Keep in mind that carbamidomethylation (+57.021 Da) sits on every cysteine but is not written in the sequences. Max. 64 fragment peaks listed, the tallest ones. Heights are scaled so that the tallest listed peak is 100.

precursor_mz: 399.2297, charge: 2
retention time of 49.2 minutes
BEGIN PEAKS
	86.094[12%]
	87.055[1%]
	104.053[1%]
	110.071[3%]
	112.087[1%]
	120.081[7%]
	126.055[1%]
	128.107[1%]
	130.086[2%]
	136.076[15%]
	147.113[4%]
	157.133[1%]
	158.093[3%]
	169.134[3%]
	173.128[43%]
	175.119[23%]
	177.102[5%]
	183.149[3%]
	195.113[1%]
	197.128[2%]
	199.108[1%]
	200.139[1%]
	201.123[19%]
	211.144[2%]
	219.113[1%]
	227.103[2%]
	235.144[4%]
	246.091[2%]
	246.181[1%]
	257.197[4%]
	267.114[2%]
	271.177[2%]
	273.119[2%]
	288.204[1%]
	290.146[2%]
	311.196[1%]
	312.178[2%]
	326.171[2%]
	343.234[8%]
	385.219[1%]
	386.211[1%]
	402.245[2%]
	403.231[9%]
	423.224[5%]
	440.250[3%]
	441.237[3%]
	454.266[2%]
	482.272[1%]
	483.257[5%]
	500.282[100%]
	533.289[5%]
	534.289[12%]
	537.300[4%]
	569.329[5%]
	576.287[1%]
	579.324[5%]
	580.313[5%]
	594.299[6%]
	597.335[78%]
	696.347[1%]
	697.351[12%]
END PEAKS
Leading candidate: SLPPLDR
Probability: 99%
Molecular formula: C35H60N10O11 | Explained intensity: 68% | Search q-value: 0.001
Peak annotations: 500.282 -> y4; 597.335 -> y5; 173.128 -> a2; 175.119 -> y1; 201.123 -> b2; 403.231 -> y3; 423.224 -> internal PPLD; 483.257 -> y4-NH3; 579.324 -> y5-H2O; 580.313 -> y5-NH3; 183.149 -> internal LP-CO; 158.093 -> y1-NH3; 290.146 -> y2; 326.171 -> internal PLD; 211.144 -> internal LP; 273.119 -> y2-NH3; 112.087 -> immonium R-NH3; 385.219 -> y3-H2O; 195.113 -> internal PP; 482.272 -> y4-H2O

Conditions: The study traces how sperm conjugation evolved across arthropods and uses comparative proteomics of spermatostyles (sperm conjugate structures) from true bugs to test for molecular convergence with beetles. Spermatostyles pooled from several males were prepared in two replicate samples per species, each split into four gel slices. Sample details: organism: Cuerna striata; material: spermatostyles (pooled from several males); extract: SDS-PAGE gel slice, in-gel tryptic digest; fraction: gel slice 2. Enzymatic digestion was performed using trypsin. Analysis was carried out on Orbitrap Fusion Lumos.